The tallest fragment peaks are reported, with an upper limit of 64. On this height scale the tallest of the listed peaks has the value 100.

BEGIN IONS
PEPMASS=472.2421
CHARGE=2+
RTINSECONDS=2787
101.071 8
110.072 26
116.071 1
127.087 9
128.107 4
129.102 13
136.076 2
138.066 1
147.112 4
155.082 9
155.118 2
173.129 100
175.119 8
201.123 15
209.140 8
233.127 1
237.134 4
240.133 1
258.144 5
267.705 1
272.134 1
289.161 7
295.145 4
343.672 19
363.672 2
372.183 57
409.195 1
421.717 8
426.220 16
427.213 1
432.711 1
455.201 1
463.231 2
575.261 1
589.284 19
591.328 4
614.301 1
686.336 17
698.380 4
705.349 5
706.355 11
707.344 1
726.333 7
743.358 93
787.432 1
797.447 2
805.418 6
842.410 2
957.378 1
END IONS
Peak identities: 110.072 H immonium, 127.087 internal-GP-CO, 136.076 Y immonium, 155.082 internal-GP, 173.129 a(2), 175.119 y(1), 201.123 b(2), 240.133 b(3)-H2O, 258.144 b(3), 272.134 y(2)-NH3, 289.161 y(2), 295.145 y(4)²⁺, 343.672 y(5)²⁺, 363.672 y(6)-NH3²⁺, 372.183 y(6)²⁺, 409.195 y(3)-NH3, 421.717 y(7)²⁺, 426.220 y(3), 455.201 internal-GPYH, 463.231 prec-H2O²⁺, 589.284 y(4), 686.336 y(5), 726.333 y(6)-NH3, 743.358 y(6)
Peptide: TVGPYHNR (99%)
Elemental formula: C41H62N14O12; Share of listed intensity explained: 82%; Backbone bonds with an ion: 7 of 7; Protein: Transmembrane 9 superfamily member 3 (TM9SF3, Q9HD45); Position in protein: 47-54; Protein's organism: Homo sapiens; Residues whose order the peaks leave open: none

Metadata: The sample analysed here came from Homo sapiens. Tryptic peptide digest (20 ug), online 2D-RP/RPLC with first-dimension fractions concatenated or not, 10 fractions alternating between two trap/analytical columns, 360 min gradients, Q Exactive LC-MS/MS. Experimental condition: fraction: 07. The experiment used HCD for fragmentation.